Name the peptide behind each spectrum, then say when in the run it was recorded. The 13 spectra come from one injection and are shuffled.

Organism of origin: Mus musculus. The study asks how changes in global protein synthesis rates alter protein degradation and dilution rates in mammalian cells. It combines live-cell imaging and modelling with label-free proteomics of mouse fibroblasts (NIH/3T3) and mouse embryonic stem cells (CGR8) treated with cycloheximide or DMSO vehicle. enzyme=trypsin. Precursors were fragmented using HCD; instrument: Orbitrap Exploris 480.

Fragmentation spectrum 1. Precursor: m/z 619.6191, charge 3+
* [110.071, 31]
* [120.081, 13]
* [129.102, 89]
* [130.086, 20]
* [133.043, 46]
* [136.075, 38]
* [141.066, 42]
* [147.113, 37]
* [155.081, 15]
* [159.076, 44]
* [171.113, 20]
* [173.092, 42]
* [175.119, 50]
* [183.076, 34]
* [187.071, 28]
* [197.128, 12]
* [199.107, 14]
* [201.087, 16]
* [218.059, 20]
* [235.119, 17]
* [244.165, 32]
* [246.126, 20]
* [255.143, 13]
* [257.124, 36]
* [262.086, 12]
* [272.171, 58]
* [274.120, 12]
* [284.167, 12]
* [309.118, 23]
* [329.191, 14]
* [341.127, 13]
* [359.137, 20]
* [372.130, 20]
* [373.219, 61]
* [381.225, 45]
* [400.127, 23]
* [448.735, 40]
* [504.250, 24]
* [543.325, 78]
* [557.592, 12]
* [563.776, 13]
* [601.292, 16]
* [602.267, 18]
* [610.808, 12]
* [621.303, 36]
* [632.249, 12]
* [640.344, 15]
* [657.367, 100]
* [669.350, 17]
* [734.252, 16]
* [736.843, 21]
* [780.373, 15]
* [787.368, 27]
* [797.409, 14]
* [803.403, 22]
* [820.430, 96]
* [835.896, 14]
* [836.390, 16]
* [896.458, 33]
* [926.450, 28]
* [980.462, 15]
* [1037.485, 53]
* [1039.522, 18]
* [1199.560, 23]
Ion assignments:
- imm. H, 110.071
- y1-H2O, 129.102
- y1-NH3, 130.086
- imm. C(cam), 133.043
- y1, 147.113
- a2, 159.076
- b2, 187.071
- int PTC[Carbamidomethyl]-H2O, 341.127
- int PTC[Carbamidomethyl], 359.137
- y3, 381.225
- int PTC[Carbamidomethyl]LC[Carbamidomethyl], 632.249
- y5, 669.350
- y11 2+, 736.843
- y6-NH3, 780.373
- y12 2+, 787.368
- y6, 797.409
- y13 2+, 835.896
- y13 2+ iso1, 836.390
- y7, 926.450
- y9, 1199.560
Sequence: GEPTC[Carbamidomethyl]LC[Carbamidomethyl]IEQC[Carbamidomethyl]KPHK
Estimated probability: 99%
Eluted at 56.1 min

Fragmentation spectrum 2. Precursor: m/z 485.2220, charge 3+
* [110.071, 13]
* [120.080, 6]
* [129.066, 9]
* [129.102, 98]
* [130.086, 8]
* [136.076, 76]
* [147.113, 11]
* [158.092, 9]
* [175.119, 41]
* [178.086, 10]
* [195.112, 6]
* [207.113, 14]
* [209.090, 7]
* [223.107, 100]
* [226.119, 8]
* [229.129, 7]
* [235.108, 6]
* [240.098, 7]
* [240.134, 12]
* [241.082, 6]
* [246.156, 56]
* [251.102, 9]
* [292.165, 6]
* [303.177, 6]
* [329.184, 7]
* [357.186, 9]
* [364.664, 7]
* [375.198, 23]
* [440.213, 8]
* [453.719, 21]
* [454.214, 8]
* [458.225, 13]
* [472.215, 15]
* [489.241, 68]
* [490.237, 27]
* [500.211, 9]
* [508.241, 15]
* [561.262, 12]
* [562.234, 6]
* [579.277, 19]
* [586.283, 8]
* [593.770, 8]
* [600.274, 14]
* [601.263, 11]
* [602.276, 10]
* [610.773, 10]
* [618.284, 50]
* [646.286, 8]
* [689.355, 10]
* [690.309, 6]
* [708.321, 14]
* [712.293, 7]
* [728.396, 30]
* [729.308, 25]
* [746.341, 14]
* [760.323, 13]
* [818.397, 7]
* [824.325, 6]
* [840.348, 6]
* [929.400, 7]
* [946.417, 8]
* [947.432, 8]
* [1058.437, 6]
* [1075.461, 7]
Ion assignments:
- imm. Y, 136.076
- y1-NH3, 158.092
- y1, 175.119
- a2, 223.107
- y2-NH3, 229.129
- y2, 246.156
- b2, 251.102
- int YK, 292.165
- int KEA, 329.184
- y3-H2O, 357.186
- y6-H2O 2+, 364.664
- y3, 375.198
- int KEAE, 458.225
- y4-NH3, 472.215
- y4, 489.241
- b4, 508.241
- b5-H2O, 561.262
- b5, 579.277
- y10-NH3 2+, 593.770
- y5-H2O, 600.274
- y5-NH3, 601.263
- y10 2+, 602.276
- y5, 618.284
- b6-H2O, 690.309
- b6, 708.321
- y6-NH3, 729.308
- y6, 746.341
- y8-NH3, 929.400
- y8, 946.417
- y9-NH3, 1058.437
- y9, 1075.461
Sequence: SYKEAEQENEAR
Estimated probability: 99%
Eluted at 36.6 min

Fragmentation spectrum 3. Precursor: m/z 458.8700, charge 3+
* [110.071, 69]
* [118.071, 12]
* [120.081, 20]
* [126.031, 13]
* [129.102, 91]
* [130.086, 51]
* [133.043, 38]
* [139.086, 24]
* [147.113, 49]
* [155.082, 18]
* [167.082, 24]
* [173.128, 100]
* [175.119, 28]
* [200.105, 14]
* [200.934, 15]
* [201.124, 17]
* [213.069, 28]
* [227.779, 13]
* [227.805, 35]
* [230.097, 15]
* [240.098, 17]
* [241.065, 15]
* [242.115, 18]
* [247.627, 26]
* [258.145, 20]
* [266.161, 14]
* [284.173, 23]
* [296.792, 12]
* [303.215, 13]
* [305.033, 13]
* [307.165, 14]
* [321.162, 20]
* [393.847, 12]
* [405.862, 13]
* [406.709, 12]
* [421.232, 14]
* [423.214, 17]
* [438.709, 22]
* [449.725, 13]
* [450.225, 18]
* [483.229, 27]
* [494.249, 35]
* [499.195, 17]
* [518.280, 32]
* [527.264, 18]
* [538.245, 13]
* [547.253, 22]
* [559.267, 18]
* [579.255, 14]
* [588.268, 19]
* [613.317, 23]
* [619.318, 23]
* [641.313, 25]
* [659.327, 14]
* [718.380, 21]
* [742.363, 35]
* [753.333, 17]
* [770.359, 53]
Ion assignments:
- imm. H, 110.071
- y1-H2O, 129.102
- y1-NH3, 130.086
- a1, 133.043
- y1, 147.113
- a2, 230.097
- int PGS, 242.115
- y2-H2O, 266.161
- y2, 284.173
- y7-CH4SO 2+, 406.709
- y3, 421.232
- y7 2+, 438.709
- b5, 499.195
- y4, 518.280
- y10-CH4SO 2+, 527.264
- y10 2+, 559.267
Sequence: C[Carbamidomethyl]PPGSPM[Oxidation]NPHHK
Estimated probability: 90%
Eluted at 31.7 min

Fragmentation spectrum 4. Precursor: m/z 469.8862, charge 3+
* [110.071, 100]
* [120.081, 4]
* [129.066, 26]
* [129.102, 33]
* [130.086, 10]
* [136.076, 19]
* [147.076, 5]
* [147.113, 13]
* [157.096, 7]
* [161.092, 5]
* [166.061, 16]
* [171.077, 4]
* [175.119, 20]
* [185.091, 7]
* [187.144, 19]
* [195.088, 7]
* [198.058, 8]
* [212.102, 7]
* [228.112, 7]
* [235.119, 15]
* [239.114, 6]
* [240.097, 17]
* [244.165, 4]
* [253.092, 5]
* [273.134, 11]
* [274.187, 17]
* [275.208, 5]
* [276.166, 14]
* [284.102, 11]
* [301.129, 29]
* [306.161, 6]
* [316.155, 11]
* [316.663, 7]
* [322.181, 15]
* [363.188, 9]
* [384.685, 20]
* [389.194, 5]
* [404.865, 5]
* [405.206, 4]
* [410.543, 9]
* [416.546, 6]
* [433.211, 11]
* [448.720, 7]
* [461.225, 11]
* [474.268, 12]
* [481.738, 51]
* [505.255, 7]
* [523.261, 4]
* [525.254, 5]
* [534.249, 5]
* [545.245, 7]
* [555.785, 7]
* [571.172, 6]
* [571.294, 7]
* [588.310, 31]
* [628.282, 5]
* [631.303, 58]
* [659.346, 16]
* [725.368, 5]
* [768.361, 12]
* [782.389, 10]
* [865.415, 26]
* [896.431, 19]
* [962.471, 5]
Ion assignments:
- imm. H, 110.071
- int SP-CO, 157.096
- y1, 175.119
- int SP, 185.091
- int PH, 235.119
- b2-H2O, 240.097
- y2, 276.166
- y5 2+, 316.155
- y6 2+, 384.685
- y3, 405.206
- y7 2+, 433.211
- y8 2+, 481.738
- y9 2+, 525.254
- y4, 534.249
- y5, 631.303
- y6, 768.361
- y7, 865.415
- y8, 962.471
Sequence: EQTSPPHPEETR
Estimated probability: 99%
Eluted at 40.2 min

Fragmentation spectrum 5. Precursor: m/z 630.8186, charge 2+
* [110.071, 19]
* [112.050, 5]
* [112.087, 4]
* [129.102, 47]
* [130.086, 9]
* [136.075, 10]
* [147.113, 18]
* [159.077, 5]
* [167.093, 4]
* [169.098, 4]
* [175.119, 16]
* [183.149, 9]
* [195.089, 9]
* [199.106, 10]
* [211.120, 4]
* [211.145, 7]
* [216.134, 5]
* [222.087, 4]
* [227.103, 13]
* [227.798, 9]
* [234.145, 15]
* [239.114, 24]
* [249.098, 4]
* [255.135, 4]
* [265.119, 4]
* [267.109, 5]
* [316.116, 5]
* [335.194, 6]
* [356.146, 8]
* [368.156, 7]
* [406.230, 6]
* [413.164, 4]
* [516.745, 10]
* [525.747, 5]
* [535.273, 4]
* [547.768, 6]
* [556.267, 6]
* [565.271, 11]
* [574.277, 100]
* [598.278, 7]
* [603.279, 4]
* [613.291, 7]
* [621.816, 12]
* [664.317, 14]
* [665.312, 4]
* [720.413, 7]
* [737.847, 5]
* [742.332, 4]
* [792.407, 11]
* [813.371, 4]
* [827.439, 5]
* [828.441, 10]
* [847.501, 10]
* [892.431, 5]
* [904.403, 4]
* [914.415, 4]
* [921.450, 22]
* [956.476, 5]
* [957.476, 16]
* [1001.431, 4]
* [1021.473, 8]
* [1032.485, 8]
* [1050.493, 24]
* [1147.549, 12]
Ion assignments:
- y1-H2O, 129.102
- y1-NH3, 130.086
- y1, 147.113
- a2, 183.149
- int PE-CO, 199.106
- b2, 211.145
- y2-H2O, 216.134
- int PE, 227.103
- y2, 234.145
- y3, 335.194
- int PEE, 356.146
- y4, 406.230
- y9-H2O 2+, 516.745
- y9 2+, 525.747
- y5, 535.273
- y10-H2O 2+, 565.271
- y10 2+, 574.277
- prec-H2O 2+, 621.816
- y6, 664.317
- y7, 792.407
- y8, 921.450
- y9-H2O, 1032.485
- y9, 1050.493
- y10, 1147.549
Sequence: LPEEKEEATSK
Estimated probability: 99%
Eluted at 38.4 min

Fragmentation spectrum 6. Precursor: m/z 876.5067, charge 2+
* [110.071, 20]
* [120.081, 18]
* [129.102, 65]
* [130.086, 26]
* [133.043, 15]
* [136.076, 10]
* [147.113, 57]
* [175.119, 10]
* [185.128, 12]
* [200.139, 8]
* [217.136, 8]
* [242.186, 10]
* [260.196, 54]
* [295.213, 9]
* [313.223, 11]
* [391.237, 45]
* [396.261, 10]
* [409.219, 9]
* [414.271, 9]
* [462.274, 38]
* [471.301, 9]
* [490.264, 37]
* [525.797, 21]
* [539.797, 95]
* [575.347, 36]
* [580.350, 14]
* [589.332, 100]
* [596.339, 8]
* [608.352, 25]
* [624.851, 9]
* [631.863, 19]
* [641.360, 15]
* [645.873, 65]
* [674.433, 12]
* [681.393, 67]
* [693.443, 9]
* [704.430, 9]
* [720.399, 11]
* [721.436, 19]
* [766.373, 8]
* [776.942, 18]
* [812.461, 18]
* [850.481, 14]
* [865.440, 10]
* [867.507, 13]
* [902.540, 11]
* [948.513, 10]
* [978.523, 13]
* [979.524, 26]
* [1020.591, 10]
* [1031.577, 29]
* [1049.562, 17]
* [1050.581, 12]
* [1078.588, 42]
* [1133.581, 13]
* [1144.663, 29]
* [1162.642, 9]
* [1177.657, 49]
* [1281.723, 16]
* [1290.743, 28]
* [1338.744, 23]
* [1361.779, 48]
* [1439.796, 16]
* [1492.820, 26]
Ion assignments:
- imm. H, 110.071
- y1-H2O, 129.102
- y1-NH3, 130.086
- y1, 147.113
- int AL, 185.128
- b2, 200.139
- y2-H2O, 242.186
- y2, 260.196
- b3-H2O, 295.213
- b3, 313.223
- y3, 391.237
- b4-H2O, 396.261
- int LTGH, 409.219
- b4, 414.271
- y4, 462.274
- b9 2+, 490.264
- b10 2+, 539.797
- b11 2+, 589.332
- b6, 608.352
- y11 2+, 641.360
- b12 2+, 645.873
- y6, 674.433
- b13 2+, 681.393
- a7, 693.443
- y13 2+, 720.399
- b7, 721.436
- y14 2+, 776.942
- y15 2+, 812.461
- b8, 850.481
- prec-H2O 2+, 867.507
- y8, 902.540
- b9, 979.524
- y9, 1031.577
- b10, 1078.588
- y10, 1144.663
- b11, 1177.657
- y11, 1281.723
- b12, 1290.743
- y12, 1338.744
- b13, 1361.779
- y13, 1439.796
- b14, 1492.820
Sequence: KALTGHLEEVVLAMLK
Estimated probability: 99%
Eluted at 120.8 min

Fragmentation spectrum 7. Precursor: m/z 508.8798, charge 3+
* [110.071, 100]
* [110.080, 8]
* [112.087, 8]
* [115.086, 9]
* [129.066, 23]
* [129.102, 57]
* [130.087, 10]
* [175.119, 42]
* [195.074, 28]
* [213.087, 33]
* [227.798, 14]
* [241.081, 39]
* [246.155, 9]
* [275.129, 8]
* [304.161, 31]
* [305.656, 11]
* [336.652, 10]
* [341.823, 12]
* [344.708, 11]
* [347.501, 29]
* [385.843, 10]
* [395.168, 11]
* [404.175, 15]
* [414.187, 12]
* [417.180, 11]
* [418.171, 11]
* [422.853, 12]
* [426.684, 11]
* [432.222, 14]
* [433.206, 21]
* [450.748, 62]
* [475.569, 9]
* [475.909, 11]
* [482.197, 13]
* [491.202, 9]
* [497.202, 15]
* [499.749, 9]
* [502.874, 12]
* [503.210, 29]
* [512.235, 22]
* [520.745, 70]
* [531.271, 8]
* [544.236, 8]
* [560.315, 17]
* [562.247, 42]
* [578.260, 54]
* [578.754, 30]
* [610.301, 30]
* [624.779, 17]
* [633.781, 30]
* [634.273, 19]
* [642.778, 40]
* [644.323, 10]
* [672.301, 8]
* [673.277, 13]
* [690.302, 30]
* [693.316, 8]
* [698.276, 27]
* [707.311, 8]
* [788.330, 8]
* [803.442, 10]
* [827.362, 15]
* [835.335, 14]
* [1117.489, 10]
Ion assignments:
- imm. H, 110.071
- imm. R-NH3, 112.087
- y1, 175.119
- a2, 213.087
- b2, 241.081
- y2, 304.161
- y5-H2O 2+, 336.652
- y9 3+, 385.843
- int HQE, 395.168
- y6 2+, 414.187
- b7 2+, 418.171
- y3, 433.206
- b8 2+, 482.197
- prec-H2O 3+, 502.874
- prec-NH3 3+, 503.210
- y8-NH3 2+, 512.235
- y8 2+, 520.745
- y4-H2O, 544.236
- y4, 562.247
- y9 2+, 578.260
- y10-H2O 2+, 633.781
- y10-NH3 2+, 634.273
- y10 2+, 642.778
- y5-H2O, 672.301
- y5-NH3, 673.277
- y5, 690.302
- b6, 698.276
- y11 2+, 707.311
- y6, 827.362
- b7, 835.335
Sequence: [Gln->pyro-Glu]-QEEDGRHQEEER
Estimated probability: 99%
Eluted at 33.3 min

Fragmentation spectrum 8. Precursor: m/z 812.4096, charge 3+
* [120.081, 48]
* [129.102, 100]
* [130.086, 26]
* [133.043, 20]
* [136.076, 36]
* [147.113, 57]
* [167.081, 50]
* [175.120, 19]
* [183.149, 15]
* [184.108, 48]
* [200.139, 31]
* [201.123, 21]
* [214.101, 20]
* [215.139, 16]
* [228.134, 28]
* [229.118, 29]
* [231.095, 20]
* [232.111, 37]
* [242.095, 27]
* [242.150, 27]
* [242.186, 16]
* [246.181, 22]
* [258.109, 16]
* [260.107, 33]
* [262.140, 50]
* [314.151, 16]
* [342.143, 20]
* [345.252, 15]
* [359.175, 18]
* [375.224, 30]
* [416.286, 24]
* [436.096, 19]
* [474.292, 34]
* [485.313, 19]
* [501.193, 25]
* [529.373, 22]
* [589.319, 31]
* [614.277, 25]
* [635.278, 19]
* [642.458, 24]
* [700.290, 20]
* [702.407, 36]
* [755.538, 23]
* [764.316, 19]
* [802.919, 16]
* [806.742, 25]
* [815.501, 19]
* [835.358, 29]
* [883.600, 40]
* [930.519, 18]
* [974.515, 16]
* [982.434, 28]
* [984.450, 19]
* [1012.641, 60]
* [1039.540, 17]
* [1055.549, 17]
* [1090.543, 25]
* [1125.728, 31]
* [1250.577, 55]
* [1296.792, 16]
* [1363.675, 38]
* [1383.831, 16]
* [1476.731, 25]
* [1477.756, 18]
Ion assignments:
- y1-H2O, 129.102
- y1-NH3, 130.086
- imm. C(cam), 133.043
- y1, 147.113
- a2, 232.111
- b2-H2O, 242.095
- b2, 260.107
- y2, 262.140
- b3, 359.175
- y3, 375.224
- int C[Carbamidomethyl]C[Carbamidomethyl]D, 436.096
- y4, 474.292
- y5, 589.319
- b6-H2O, 700.290
- y6, 702.407
- y13 2+, 802.919
- prec-NH3 3+, 806.742
- y8, 930.519
- y16 2+, 974.515
- b9-NH3, 1055.549
- y9, 1090.543
- y10, 1250.577
- y11, 1363.675
- y12, 1476.731
Sequence: QMVETELKLIC[Carbamidomethyl]C[Carbamidomethyl]DILDVLDK
Estimated probability: 99%
Eluted at 134.9 min

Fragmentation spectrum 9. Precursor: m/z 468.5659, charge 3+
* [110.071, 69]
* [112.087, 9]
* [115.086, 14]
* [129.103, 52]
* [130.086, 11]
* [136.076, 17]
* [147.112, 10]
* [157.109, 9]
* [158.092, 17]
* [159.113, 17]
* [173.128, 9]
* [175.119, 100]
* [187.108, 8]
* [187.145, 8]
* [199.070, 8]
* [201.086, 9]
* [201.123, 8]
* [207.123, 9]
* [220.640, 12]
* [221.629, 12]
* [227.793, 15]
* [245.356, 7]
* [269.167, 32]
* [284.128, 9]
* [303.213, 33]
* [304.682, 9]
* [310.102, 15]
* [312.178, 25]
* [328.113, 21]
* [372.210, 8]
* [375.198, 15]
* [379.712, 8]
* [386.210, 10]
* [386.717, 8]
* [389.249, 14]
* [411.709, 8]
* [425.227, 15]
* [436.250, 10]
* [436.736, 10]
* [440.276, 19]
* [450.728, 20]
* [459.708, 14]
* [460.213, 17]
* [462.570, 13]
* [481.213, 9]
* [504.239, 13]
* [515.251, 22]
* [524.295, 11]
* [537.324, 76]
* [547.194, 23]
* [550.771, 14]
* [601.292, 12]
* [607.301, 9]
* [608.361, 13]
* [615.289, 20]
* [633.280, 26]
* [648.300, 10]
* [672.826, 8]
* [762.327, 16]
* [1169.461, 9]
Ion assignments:
- imm. R-NH3, 112.087
- b2 2+, 157.109
- y1-NH3, 158.092
- y1, 175.119
- b3 2+, 221.629
- y3, 375.198
- b6 2+, 386.210
- b3-NH3, 425.227
- b7 2+, 450.728
- prec-H2O 3+, 462.570
- y4, 504.239
- b8 2+, 515.251
- b4-NH3, 524.295
- b9 2+, 550.771
- b10 2+, 615.289
- y5, 633.280
- y6, 762.327
Sequence: RREVTEEEAER
Estimated probability: 99%
Eluted at 34.5 min

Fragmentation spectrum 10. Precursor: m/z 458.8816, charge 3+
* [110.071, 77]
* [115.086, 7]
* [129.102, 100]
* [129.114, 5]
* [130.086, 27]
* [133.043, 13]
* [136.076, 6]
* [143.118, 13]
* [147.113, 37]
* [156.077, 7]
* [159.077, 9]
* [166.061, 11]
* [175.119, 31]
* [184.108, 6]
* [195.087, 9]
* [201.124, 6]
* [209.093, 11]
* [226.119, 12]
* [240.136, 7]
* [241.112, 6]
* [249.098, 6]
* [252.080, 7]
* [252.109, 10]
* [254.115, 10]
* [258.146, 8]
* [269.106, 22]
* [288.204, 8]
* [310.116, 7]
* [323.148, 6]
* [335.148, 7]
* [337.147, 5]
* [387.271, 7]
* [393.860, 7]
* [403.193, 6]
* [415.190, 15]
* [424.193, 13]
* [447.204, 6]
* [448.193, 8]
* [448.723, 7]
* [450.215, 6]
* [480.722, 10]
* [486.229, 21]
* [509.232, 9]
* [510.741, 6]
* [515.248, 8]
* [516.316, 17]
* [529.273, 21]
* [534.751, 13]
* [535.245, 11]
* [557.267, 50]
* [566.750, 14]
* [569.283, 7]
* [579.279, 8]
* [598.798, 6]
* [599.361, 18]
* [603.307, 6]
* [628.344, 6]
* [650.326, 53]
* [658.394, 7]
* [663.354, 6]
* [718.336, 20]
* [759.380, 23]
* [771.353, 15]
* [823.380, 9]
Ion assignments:
- imm. H, 110.071
- imm. R, 129.114
- imm. C(cam), 133.043
- y1, 175.119
- b2-NH3, 226.119
- y2, 288.204
- int DGH, 310.116
- y3, 387.271
- y6-H2O 2+, 403.193
- b4, 415.190
- y7-CH4SO 2+, 448.723
- y7 2+, 480.722
- y8 2+, 509.232
- y4, 516.316
- y9-CH4SO 2+, 534.751
- y9 2+, 566.750
- y5, 663.354
- y6-CH4SO, 759.380
- y6, 823.380
Sequence: NKDGHC[Carbamidomethyl]M[Oxidation]EVIR
Estimated probability: 99%
Eluted at 36.3 min

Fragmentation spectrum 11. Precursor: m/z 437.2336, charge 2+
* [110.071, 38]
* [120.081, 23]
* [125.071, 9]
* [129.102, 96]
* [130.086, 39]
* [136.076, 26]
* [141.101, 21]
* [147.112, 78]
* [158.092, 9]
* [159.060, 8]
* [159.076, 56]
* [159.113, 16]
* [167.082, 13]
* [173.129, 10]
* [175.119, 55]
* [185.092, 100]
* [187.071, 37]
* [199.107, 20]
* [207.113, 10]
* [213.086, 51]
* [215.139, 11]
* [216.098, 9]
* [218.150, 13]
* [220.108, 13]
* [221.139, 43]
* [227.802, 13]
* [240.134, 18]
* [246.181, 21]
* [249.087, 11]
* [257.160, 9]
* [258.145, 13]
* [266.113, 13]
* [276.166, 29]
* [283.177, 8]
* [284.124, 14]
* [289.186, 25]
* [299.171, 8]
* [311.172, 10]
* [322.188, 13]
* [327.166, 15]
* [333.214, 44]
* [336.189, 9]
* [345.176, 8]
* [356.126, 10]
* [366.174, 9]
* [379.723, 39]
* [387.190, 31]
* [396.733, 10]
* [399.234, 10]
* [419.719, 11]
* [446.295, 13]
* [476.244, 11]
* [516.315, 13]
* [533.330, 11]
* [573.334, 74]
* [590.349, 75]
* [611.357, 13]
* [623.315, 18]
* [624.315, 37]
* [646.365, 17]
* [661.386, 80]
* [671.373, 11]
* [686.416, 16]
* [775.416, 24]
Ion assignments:
- y1-H2O, 129.102
- y1-NH3, 130.086
- y1, 147.112
- a2, 185.092
- b2, 213.086
- y4-NH3 2+, 215.139
- int AGS, 216.098
- int GSI-H2O, 240.134
- y2, 246.181
- int GSI, 258.145
- b3-H2O, 266.113
- b3, 284.124
- y7-H2O 2+, 322.188
- y3, 333.214
- int GSIS, 345.176
- y8 2+, 379.723
- y4, 446.295
- y5, 533.330
- y6, 590.349
- y7, 661.386
Sequence: DPAGSISVK
Estimated probability: 90%
Likely co-fragmented peptide: DALGAGVAAK (2+, m/z 436.75): b2 187.071, y2 218.150, y3 289.186, y6 516.315, y7 573.334, y8 686.416
Eluted at 53.0 min

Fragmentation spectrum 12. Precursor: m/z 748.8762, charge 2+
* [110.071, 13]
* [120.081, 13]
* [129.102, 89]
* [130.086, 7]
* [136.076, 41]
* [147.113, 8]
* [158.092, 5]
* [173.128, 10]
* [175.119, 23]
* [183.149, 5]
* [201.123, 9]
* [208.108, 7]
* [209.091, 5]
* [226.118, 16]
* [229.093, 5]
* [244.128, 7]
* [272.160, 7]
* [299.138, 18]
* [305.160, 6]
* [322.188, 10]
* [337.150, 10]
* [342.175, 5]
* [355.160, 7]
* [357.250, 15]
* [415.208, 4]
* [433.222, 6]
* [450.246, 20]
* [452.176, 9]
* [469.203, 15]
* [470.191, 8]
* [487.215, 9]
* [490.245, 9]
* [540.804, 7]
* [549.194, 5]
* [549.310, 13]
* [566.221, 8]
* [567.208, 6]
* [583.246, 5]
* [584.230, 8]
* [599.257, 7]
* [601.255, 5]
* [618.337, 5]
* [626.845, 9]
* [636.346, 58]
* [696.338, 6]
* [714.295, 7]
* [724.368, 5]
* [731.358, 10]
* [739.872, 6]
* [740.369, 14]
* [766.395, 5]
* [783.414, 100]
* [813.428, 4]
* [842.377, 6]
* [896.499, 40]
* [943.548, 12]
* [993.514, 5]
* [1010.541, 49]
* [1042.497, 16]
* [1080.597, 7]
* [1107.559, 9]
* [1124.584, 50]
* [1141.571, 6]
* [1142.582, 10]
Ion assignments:
- imm. F, 120.081
- y1-NH3, 158.092
- y1, 175.119
- int NN, 229.093
- int DK, 244.128
- y2-NH3, 305.160
- y2, 322.188
- int NNL, 342.175
- b3-H2O, 355.160
- y3-NH3, 433.222
- y3, 450.246
- b4-H2O, 469.203
- b4-NH3, 470.191
- b4, 487.215
- y4, 549.310
- b5-H2O, 583.246
- b5-NH3, 584.230
- b5, 601.255
- y5-H2O, 618.337
- y10 2+, 626.845
- y5, 636.346
- b6-H2O, 696.338
- prec-H2O 2+, 739.872
- prec-NH3 2+, 740.369
- y6-NH3, 766.395
- y6, 783.414
- y7, 896.499
- y8-NH3, 993.514
- y8, 1010.541
- y9-NH3, 1107.559
- y9, 1124.584
Sequence: EDKNNLFSVQFR
Estimated probability: 99%
Eluted at 89.5 min

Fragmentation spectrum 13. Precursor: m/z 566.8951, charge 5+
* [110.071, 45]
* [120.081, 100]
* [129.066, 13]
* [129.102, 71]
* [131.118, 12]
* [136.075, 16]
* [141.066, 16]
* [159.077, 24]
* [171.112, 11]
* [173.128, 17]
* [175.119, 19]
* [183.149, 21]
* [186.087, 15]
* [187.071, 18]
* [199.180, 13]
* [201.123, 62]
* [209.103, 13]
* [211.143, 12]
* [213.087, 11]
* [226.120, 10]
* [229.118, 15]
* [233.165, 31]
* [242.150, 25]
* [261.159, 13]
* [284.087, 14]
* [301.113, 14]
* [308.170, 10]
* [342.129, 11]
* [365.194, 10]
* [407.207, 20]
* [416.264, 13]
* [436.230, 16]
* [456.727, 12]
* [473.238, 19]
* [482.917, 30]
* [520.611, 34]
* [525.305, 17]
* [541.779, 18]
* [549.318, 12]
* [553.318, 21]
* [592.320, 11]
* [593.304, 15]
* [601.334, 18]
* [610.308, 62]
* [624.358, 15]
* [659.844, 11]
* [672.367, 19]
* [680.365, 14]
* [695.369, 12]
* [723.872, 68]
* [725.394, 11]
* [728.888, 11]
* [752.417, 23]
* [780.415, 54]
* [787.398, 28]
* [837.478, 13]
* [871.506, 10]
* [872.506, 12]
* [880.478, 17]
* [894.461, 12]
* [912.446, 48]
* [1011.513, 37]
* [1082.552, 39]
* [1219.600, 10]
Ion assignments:
- imm. H, 110.071
- imm. F, 120.081
- int AG, 129.066
- a2, 159.077
- int LG, 171.112
- y1, 175.119
- int PL-CO, 183.149
- int GQ, 186.087
- b2, 187.071
- int DI-CO, 201.123
- int HA, 209.103
- int PL, 211.143
- int DI, 229.118
- int LF-CO, 233.165
- int QL, 242.150
- int LF, 261.159
- int GQD, 301.113
- int AVH, 308.170
- int GAVH, 365.194
- y11 3+, 407.207
- y3, 416.264
- y8 2+, 456.727
- int PLFD, 473.238
- y14 3+, 482.917
- y15 3+, 520.611
- b5, 525.305
- y10 2+, 541.779
- y4, 553.318
- y11 2+, 610.308
- y5, 624.358
- y12 2+, 659.844
- b6, 672.367
- y14 2+, 723.872
- y7, 752.417
- y15 2+, 780.415
- b7, 787.398
- y17 2+, 894.461
- y8, 912.446
- y9, 1011.513
- y10, 1082.552
- y11, 1219.600
Sequence: GEKPLFDAGQDILGAVHAVC[Carbamidomethyl]GAAHQLR
Estimated probability: 99%
Eluted at 120.2 min